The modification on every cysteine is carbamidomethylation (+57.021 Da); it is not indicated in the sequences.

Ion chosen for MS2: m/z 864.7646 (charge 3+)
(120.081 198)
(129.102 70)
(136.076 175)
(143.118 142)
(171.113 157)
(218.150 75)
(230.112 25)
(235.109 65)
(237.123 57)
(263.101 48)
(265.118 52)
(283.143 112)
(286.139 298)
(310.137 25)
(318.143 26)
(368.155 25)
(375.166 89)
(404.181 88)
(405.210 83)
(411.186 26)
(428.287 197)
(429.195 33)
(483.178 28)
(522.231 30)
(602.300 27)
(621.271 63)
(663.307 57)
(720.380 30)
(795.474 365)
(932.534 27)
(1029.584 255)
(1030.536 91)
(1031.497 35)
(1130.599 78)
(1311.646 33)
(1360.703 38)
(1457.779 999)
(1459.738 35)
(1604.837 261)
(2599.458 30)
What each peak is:
y2 +AK	218.150
y4 +PL	428.287
y8	795.474
y9 +H	932.534
y10 +P	1029.584
y13 +TET	1360.703
y14 +P	1457.779
y15 +F	1604.837
b2 +GL	171.113
b3 +D	286.139
y1-H2O	129.102
y14-H2O 2+	720.380
a2	143.118
GAT internal	230.112
DF-CO internal	235.109
TY-CO internal	237.123
DF internal	263.101
TY internal	265.118
PTET internal	429.195
PHPAAQ internal	602.300
PTETPH internal	663.307
immonium F	120.081
immonium Y	136.076
Best match: GLDFYGATYFPTETPHPAAQPLAK, 0.90
Mods: none
Formula: C122H174N28O35
Monoisotopic mass: 2591.2696 Da
Precursor mass error: +0.9 ppm
Matched intensity: 80%
Cleavages seen: 10 of 23
Protein: Uncharacterized protein LOC724773 (724773, A0A7M7LKH1)
Location: 217-240
Order not shown by the fragments: G1-L2, F4-Y9, T12-T14, P17-Q20, P21-L22, A23-K24

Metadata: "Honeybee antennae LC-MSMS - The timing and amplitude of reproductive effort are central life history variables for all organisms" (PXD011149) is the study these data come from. The sample analysed here came from Apis mellifera. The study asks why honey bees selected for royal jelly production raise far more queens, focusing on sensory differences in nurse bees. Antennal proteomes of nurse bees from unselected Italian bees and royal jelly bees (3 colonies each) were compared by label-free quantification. Protease used: trypsin. Mass spectrometer: Q Exactive.